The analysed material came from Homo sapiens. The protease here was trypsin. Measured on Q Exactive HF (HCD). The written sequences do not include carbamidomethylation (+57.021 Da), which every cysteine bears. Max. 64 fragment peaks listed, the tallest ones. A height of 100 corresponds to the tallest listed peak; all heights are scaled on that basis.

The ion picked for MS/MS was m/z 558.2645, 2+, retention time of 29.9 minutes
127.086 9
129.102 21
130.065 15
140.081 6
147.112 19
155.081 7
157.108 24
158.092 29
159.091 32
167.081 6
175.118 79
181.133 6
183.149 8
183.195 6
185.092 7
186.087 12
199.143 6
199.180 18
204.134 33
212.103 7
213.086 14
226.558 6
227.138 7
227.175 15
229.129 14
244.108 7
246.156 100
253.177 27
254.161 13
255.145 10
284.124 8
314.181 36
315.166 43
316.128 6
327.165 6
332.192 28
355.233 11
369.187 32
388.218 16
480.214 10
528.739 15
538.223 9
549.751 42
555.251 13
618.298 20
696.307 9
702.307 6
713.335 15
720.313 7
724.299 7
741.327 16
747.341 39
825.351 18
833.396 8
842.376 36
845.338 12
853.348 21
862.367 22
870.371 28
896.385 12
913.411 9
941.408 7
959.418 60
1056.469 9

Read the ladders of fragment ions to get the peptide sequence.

Precursor m/z = 558.2645, charge = 2+, neutral mass = 1114.514 Da.

y series | from C-terminus | start H2O + H+ (19.018):
y1 175.118: +156.100 = R
y2 246.156: +71.038 = A
y ion 618.298: +372.142 = possibly W + W
y ion 747.341: +129.043 = E
y ion 862.367: +115.026 = D
y ion 959.418: +97.051 = P
Subtracting the last y ion from MH+: 156.10 = R

b-ion ladder, read starting at the N-terminus, from a single proton (1.007):
b2 254.161: +253.154 = a gap, perhaps P + R
b3 369.187: +115.026 = D
b ion 555.251: +186.064 = a gap, perhaps W, or A + D, or E + G
b ion 741.327: +186.076 = W
b ion 870.371: +129.044 = E
b ion 941.408: +71.037 = A
Delta (MH+ - H2O - last b): 156.10 = R

Joining the ladders at b 555.251 and y 618.298: 57.02 = G

The assignment is RPDEGWEAR, and calculation gives its mass as 1114.516 Da.

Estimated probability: 0.99
Peaks accounted for: y1-18 157.108, y1-17 158.092, W immonium 159.091, y1 175.118, internal-PD-28 185.092, internal-PD 213.086, y2-17 229.129, internal-GW 244.108, y2 246.156, b2 254.161, internal-WE 316.128, b3 369.187, y8^2 480.214, b5-17 538.223, p-17^2 549.751, b5 555.251, y5 618.298, a6 713.335, b6-17 724.299, b6 741.327, y6 747.341, a7 842.376, y7-17 845.338, b7-17 853.348, y7 862.367, b7 870.371, a8 913.411, b8 941.408, y8 959.418